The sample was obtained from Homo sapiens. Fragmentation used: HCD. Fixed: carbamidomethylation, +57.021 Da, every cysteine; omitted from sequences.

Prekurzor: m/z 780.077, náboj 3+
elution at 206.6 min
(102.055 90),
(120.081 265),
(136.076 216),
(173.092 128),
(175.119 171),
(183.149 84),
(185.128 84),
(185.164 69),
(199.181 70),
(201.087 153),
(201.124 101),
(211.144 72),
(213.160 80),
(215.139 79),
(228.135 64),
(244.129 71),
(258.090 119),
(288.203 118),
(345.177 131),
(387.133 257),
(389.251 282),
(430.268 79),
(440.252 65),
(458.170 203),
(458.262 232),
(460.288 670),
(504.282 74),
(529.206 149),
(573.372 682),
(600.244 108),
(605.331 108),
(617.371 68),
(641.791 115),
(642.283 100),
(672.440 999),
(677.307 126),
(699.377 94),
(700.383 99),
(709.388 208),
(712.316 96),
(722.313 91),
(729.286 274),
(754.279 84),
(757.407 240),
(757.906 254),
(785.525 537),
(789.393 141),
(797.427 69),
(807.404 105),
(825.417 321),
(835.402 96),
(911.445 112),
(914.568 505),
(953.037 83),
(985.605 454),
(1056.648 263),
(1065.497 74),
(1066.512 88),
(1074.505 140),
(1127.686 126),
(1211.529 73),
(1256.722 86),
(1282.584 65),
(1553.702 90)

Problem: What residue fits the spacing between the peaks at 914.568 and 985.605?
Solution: Observed difference: 71.037. Matching residue: alanine (A). Residue mass: 71.037.

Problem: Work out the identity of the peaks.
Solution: y(6) (672.44), y(5) (573.37), y(4) (460.29), y(7) (785.53), y(8) (914.57), y(9) (985.61), b(8) (825.42), y(3) (389.25), imm F (120.08), y(10) (1056.65), PCE internal (387.13), y(14)(2+)+i (757.91), y(14)(2+) (757.41), b(5) (458.26), imm Y (136.08), PCEA internal (458.17), y(1) (175.12), EA internal (201.09), PCEAA internal (529.21), STGV internal (345.18), AT internal (173.09), y(11) (1127.69), PC internal (258.09), y(2) (288.20), b(6) (605.33), PCEAAA internal (600.24), b(8)-H2O (807.40), b(2) (201.12), imm E (102.06), b(15) (1553.70), y(12) (1256.72), LA internal (185.13), IV internal (213.16), TL internal (215.14), a(5) (430.27), IV-CO internal (185.16), b(5)-H2O (440.25), b(12) (1282.58)

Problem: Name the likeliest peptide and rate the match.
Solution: ISTGVFGYPCEAAAEIVLATLR
Confidence: 99%

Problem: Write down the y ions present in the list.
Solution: y1, y2, y3, y4, y5, y6, y7, y8, y9, y10, y11, y12 and y14.

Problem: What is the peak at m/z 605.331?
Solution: m/z 605.331 is b(6): the first 6 residues (ISTGVF), charge 1+.